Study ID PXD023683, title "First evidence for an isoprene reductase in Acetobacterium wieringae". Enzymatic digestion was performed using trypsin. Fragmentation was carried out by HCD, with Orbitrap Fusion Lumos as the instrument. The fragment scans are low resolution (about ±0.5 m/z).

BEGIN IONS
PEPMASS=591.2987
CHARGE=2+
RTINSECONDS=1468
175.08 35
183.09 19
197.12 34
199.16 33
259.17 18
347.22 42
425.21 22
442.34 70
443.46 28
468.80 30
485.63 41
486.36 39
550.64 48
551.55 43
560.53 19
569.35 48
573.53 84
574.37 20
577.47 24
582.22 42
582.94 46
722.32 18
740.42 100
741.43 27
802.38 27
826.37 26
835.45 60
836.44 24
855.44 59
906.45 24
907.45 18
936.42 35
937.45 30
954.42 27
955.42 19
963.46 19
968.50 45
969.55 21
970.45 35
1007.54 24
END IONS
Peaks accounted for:
mz,ion
175.08,y1 +R
347.22,y3 +AT
577.47,y5 +TE
740.42,y6 +Y
855.44,y7 +D
968.50,y8 +L
442.34,b4
835.45,b7 +YTE
906.45,b8 +A
1007.54,b9 +T
259.17,y2-NH3
722.32,y6-H2O
197.12,b2-NH3
425.21,b4-NH3
582.22,p-H2O^2
443.46,b4 13C
741.43,y6 13C
836.44,b7 13C
969.55,y8 13C
Proposed sequence: GRLDYTEATR (confidence 99%)
Modifications: none; Chemical formula: C49H80N16O18; Bonds covered: 7 of 9; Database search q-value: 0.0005; Neutral mass: 1180.583 Da; Stretches of unproven order: G1-R2, T6-E7